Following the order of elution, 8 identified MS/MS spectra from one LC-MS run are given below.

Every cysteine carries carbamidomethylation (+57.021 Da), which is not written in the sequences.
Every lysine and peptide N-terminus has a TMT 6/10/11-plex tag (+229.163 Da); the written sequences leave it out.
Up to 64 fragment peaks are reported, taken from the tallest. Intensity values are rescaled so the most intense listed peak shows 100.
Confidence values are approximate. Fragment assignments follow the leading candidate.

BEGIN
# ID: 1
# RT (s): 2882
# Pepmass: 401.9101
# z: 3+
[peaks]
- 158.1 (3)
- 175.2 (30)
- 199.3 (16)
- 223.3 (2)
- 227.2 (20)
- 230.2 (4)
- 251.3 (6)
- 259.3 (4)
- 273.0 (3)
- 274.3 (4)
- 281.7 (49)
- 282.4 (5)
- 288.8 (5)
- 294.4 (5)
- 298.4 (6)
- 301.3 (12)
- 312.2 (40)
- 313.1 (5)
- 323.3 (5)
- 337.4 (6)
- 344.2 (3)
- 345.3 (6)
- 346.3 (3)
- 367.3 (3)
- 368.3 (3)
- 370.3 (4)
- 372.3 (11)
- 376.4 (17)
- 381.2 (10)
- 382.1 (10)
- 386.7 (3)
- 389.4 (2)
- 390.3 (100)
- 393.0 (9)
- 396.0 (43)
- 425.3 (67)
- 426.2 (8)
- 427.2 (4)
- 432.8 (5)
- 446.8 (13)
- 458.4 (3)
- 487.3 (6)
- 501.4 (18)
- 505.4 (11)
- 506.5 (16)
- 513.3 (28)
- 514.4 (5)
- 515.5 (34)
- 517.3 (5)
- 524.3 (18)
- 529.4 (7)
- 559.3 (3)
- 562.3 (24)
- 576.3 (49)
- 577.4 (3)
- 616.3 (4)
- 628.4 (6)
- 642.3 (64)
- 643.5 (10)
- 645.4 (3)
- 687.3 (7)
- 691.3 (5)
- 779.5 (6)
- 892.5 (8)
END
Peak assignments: y1 at 175.2; y2 at 312.2; y3 at 425.3; y4 at 562.3; y4²⁺ at 281.7; y5 at 691.3; b1 at 301.3; b3 at 513.3; b4 at 642.3; b5 at 779.5; b5²⁺ at 390.3; b6 at 892.5; b6²⁺ at 446.8; b7²⁺ at 515.5; y1-NH3 at 158.1; b7-H2O²⁺ at 506.5; a2 at 372.3; p-H2O³⁺ at 396.0; y3+i at 426.2; b3+i at 514.4; b4+i at 643.5
Hits:
1) AVLEHLHR: 0.99
Mods: only the fixed ones
Mass error: -0.2 ppm
Source protein: HECT E3 ubiquitin ligase (PAPYR_11101, A0ABQ8U8Q8)

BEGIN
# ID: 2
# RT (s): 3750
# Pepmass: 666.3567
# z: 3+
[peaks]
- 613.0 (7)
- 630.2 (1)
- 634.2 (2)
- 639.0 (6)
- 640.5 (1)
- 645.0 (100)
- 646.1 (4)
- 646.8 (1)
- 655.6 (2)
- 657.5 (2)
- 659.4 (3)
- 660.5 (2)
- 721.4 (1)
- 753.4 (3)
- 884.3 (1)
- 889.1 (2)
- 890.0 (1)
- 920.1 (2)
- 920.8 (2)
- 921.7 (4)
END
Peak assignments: y9²⁺ at 639.0; y11²⁺ at 753.4
Hits:
1) M(ox)DNDRPGVQVTYK: 0.90
Mods: oxidation on M1
Mass error: +1.5 ppm

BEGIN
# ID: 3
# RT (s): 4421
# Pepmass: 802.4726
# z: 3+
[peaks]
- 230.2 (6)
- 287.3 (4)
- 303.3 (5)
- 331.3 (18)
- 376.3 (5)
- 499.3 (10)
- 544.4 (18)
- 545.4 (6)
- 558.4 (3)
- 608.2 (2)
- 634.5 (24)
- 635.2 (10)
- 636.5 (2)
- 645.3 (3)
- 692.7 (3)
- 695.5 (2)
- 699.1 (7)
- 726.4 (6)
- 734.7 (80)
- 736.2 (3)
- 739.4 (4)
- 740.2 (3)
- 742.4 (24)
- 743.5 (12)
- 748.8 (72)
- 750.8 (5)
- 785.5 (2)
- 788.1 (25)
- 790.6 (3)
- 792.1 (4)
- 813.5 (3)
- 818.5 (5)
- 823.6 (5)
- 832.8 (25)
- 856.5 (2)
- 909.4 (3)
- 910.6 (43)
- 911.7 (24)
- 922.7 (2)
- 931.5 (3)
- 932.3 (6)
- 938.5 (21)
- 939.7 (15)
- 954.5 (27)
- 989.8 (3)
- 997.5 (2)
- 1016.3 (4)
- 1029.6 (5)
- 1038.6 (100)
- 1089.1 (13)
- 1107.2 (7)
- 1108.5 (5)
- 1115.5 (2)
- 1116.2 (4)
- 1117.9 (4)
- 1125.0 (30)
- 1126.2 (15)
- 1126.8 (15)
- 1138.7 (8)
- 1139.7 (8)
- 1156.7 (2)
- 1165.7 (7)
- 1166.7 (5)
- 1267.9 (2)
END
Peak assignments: y1 at 376.3; y3 at 544.4; y4 at 645.3; y5 at 742.4; y6 at 813.5; y7 at 910.6; y8 at 1267.9; y8²⁺ at 634.5; y9²⁺ at 699.1; y10²⁺ at 734.7; y11²⁺ at 792.1; y14²⁺ at 954.5; b1 at 331.3; b3 at 499.3; b5 at 695.5; b7 at 938.5; b9 at 1138.7; b10²⁺ at 748.8; b12²⁺ at 832.8; b14²⁺ at 931.5; b11-H2O²⁺ at 788.1; a1 at 303.3; y3+i at 545.4; y5+i at 743.5; y7+i at 911.7; b7+i at 939.7
Hits:
1) TPAPVQDAEKPAPTPAK: 0.99
Mods: only the fixed ones
Mass error: +1.0 ppm
Source protein: Uncharacterized protein (PAPYR_10294, A0ABQ8UDI0)

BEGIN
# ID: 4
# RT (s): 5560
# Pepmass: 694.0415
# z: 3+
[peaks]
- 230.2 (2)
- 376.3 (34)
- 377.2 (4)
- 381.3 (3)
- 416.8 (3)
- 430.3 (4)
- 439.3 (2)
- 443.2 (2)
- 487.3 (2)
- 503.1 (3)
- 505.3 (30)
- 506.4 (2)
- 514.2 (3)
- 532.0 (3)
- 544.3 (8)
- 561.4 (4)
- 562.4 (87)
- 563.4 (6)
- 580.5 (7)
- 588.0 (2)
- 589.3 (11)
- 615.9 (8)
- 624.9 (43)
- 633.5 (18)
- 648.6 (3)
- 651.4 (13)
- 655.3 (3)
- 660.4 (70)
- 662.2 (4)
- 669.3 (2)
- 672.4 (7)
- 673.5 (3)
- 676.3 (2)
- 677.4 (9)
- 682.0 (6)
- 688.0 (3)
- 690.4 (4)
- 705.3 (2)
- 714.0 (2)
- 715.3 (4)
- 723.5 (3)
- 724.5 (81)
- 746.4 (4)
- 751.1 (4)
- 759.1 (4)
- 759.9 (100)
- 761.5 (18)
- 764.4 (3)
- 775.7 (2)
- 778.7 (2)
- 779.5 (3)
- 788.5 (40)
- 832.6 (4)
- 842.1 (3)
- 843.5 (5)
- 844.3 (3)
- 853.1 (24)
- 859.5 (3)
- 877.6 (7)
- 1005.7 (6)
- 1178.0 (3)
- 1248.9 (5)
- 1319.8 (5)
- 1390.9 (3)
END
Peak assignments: y1 at 376.3; y2 at 505.3; y3 at 562.4; y4 at 633.5; y5 at 690.4; y6 at 761.5; y6²⁺ at 381.3; y7 at 832.6; y7²⁺ at 416.8; b4 at 677.4; b5 at 764.4; b6 at 877.6; b7 at 1005.7; b8²⁺ at 532.0; b9²⁺ at 589.3; b10²⁺ at 624.9; b11 at 1319.8; b11²⁺ at 660.4; b12 at 1390.9; b13²⁺ at 724.5; b14²⁺ at 759.9; b15²⁺ at 788.5; b16²⁺ at 853.1; y2-H2O at 487.3; y3-H2O at 544.3; y5-H2O at 672.4; b5-H2O at 746.4; b6-H2O at 859.5; b9-H2O²⁺ at 580.5; b10-H2O²⁺ at 615.9; b11-H2O²⁺ at 651.4; b14-H2O²⁺ at 751.1; b15-H2O²⁺ at 779.5; y1+i at 377.2; y2+i at 506.4; y3+i at 563.4
Hits:
1) LGNYSLQGDAAAGAGEK: 0.99
Mods: only the fixed ones
Mass error: +1.2 ppm
Source protein: UNC93-like protein MFSD11 (PAPYR_659, A0ABQ8UU54)

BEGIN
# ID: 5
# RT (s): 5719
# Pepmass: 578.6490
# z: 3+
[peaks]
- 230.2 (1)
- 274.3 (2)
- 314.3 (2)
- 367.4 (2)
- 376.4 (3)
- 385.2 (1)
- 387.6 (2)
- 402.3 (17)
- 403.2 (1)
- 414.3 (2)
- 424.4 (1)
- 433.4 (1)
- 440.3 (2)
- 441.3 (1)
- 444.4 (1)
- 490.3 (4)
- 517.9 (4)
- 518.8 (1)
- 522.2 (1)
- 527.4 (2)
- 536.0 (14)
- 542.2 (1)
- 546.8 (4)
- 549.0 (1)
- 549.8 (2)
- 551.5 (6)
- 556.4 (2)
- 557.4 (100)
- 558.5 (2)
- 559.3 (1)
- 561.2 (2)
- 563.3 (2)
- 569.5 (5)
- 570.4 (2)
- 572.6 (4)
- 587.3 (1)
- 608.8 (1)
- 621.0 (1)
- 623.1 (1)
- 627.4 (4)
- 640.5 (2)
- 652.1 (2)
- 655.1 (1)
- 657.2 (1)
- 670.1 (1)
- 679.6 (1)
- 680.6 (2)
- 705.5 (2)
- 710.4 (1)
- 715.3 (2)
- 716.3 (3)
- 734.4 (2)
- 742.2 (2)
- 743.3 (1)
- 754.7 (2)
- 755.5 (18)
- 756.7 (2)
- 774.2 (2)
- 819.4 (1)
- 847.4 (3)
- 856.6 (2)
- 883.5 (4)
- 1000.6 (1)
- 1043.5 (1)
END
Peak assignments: y1 at 376.4; y2 at 490.3; y3 at 627.4; y3²⁺ at 314.3; y4²⁺ at 387.6; b4 at 734.4; b5 at 847.4; b4-H2O at 716.3
Hits:
1) DLEM(ox)LLM(ox)HNK: 0.90
Mods: oxidation on M4 and oxidation on M7
Mass error: -0.3 ppm
Source protein: Ribosomal protein L32 (PAPYR_203, A0ABQ8UV44)

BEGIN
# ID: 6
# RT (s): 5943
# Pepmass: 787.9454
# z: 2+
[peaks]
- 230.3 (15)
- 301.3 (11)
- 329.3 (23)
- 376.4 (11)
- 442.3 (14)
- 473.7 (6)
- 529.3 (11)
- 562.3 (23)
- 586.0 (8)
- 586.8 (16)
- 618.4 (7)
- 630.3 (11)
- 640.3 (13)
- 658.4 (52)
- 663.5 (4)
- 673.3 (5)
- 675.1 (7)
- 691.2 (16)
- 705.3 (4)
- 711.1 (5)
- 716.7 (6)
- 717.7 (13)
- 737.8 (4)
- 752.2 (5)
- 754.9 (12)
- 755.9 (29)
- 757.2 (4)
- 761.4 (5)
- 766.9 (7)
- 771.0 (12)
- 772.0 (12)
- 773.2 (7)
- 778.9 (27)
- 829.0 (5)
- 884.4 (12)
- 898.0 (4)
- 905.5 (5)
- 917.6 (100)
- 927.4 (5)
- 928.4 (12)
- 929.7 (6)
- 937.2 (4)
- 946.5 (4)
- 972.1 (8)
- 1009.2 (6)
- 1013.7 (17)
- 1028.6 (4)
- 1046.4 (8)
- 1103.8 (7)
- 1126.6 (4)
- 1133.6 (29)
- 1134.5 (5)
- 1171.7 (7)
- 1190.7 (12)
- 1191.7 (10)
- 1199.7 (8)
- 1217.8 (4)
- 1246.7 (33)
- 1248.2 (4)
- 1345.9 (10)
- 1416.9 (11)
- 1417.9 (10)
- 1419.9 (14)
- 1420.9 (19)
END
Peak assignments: y1 at 376.4; y2 at 562.3; y3 at 691.2; y5 at 917.6; y6 at 1046.4; y7 at 1133.6; y8 at 1246.7; b1 at 329.3; b2 at 442.3; b3 at 529.3; b4 at 658.4; b6 at 884.4; b7 at 1013.7; b8 at 1199.7; y6-H2O at 1028.6; b4-H2O at 640.3; a1 at 301.3; a8 at 1171.7; p-H2O²⁺ at 778.9; y7+i at 1134.5
Hits:
1) VISEPEEWK: 0.99
Mods: only the fixed ones
Mass error: +0.3 ppm
Source protein: 40S ribosomal protein S18 (PAPYR_10026, A0ABQ8U6V7)

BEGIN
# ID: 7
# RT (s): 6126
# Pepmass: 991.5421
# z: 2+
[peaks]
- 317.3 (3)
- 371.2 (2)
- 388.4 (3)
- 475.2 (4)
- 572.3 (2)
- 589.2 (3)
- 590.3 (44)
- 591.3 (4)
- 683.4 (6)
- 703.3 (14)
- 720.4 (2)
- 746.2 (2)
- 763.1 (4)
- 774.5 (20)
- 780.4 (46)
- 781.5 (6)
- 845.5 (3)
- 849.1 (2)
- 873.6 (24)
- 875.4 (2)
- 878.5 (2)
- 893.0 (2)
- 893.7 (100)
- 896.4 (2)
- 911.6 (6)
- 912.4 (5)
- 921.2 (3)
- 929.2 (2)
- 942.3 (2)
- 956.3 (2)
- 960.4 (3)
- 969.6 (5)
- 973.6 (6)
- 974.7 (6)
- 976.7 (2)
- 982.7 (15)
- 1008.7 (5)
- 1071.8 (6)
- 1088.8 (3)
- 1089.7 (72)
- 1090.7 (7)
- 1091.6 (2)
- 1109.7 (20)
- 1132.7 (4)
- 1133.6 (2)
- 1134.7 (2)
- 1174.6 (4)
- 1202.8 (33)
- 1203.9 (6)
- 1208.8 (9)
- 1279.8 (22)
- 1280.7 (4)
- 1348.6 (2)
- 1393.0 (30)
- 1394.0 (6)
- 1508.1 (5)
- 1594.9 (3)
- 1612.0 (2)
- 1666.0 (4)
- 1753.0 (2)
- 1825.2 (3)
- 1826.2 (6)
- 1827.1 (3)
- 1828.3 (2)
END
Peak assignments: y6 at 683.4; y7 at 780.4; y8 at 893.7; y9 at 1008.7; y10 at 1109.7; y11 at 1208.8; y12 at 1279.8; y13 at 1393.0; y16 at 1666.0; b1 at 317.3; b2 at 388.4; b3 at 475.2; b4 at 590.3; b5 at 703.3; b6 at 774.5; b7 at 873.6; b8 at 974.7; b9 at 1089.7; b10 at 1202.8; b14 at 1612.0; b4-H2O at 572.3; a7 at 845.5; p-H2O²⁺ at 982.7; b4+i at 591.3; y7+i at 781.5; b9+i at 1090.7; b10+i at 1203.9; y12+i at 1280.7; y13+i at 1394.0
Hits:
1) SASDIAVTDLPPTNPVR: 0.99
Mods: only the fixed ones
Mass error: +0.7 ppm
Source protein: 14-3-3 protein epsilon (PAPYR_2795, A0ABQ8UP39)

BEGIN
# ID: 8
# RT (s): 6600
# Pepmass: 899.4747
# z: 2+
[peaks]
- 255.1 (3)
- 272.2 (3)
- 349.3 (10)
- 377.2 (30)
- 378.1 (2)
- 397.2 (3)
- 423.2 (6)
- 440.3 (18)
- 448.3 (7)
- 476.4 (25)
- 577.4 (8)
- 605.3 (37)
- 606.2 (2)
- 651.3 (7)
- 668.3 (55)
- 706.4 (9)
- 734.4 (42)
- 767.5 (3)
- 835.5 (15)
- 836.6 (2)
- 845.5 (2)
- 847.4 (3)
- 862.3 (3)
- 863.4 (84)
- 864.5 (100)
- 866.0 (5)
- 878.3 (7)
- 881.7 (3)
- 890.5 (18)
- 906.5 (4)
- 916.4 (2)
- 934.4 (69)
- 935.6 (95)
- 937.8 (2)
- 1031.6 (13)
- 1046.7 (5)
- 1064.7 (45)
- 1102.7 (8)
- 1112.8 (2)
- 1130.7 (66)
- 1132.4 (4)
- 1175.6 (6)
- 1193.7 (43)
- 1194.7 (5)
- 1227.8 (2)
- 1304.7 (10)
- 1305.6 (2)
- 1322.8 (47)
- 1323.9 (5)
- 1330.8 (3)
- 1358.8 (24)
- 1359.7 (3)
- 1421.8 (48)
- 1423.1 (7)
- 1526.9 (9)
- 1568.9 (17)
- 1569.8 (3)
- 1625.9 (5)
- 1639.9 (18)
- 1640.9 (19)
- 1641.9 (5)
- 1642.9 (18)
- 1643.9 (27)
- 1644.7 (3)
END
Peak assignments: y2 at 272.2; y4 at 440.3; y6 at 668.3; y7 at 767.5; y8 at 864.5; y9 at 935.6; y10 at 1064.7; y11 at 1193.7; y12 at 1322.8; y13 at 1421.8; b1 at 377.2; b2 at 476.4; b3 at 605.3; b4 at 734.4; b5 at 863.4; b6 at 934.4; b7 at 1031.6; b8 at 1130.7; b9 at 1227.8; b10 at 1358.8; b12 at 1526.9; y2-NH3 at 255.1; y4-NH3 at 423.2; y6-NH3 at 651.3; y8-NH3 at 847.4; y10-H2O at 1046.7; y11-H2O at 1175.6; y12-H2O at 1304.7; b5-H2O at 845.5; b6-H2O at 916.4; b8-H2O at 1112.8; a1 at 349.3; a2 at 448.3; a3 at 577.4; a4 at 706.4; a5 at 835.5; a6 at 906.5; a8 at 1102.7; a10 at 1330.8; p-H2O²⁺ at 890.5; b1+i at 378.1; b3+i at 606.2; y11+i at 1194.7; y12-H2O+i at 1305.6; y12+i at 1323.9; b10+i at 1359.7
Hits:
1) FVEEEAPVPMPAPR: 0.99
Mods: only the fixed ones
Mass error: +0.8 ppm
Source protein: PH domain-containing protein (PAPYR_4931, A0ABQ8UIS6)

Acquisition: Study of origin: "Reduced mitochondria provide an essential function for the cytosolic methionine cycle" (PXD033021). The specimen is from Paratrimastix pyriformis. Digested with trypsin. The instrument was Orbitrap Fusion, and the fragmentation method was CID. Low-resolution MS/MS; allow 0.5 m/z on fragment masses.